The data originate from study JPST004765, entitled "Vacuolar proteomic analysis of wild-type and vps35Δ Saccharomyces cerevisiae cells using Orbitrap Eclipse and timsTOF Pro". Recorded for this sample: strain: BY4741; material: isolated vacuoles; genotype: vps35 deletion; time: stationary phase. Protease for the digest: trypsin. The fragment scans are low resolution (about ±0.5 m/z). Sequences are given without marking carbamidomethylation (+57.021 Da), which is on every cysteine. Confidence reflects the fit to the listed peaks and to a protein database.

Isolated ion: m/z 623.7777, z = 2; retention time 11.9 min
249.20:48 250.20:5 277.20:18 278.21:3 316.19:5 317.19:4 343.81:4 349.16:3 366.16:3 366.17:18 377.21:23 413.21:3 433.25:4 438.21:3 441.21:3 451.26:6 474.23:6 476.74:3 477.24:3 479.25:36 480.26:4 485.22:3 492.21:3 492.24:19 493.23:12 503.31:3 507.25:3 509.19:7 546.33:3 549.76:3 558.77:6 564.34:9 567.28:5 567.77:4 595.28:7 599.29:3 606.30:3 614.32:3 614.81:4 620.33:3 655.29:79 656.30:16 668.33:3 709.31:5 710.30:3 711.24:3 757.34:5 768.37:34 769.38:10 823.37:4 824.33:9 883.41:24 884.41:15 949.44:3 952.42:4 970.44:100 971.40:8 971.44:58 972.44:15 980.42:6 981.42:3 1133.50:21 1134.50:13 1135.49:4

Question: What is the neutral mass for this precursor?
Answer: Applying (m/z − 1.00728) × 2 yields 1245.541 Da.

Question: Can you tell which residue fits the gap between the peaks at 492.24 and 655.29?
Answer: The step is 163.05; tyrosine (Y) has residue mass 163.06 and matches it.

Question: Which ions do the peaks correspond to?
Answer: {"377.21": "y3", "492.24": "y4", "655.29": "y5", "768.37": "y6", "883.41": "y7", "970.44": "y8", "1133.50": "y9", "567.28": "y9++", "277.20": "b2", "479.25": "b4", "474.23": "y4-H2O", "952.42": "y8-H2O", "249.20": "a2", "451.26": "a4", "564.34": "a5", "614.81": "p-H2O++", "480.26": "b4 isotope", "656.30": "y5 isotope", "769.38": "y6 isotope", "884.41": "y7 isotope", "971.40": "y8 isotope", "1134.50": "y9 isotope"}

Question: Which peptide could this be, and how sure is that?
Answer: IYSDIYDDDK (0.99)

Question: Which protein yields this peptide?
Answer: Uncharacterized protein YMR160W (YMR160W, Q03823), residues 664 to 673.

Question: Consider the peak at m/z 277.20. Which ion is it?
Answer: Assignment for m/z 277.20: b2, i.e. the first 2 residues (IY), charge 1+.

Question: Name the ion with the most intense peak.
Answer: m/z 970.44 is due to y8, that is, the last 8 residues (SDIYDDDK), charge 1+.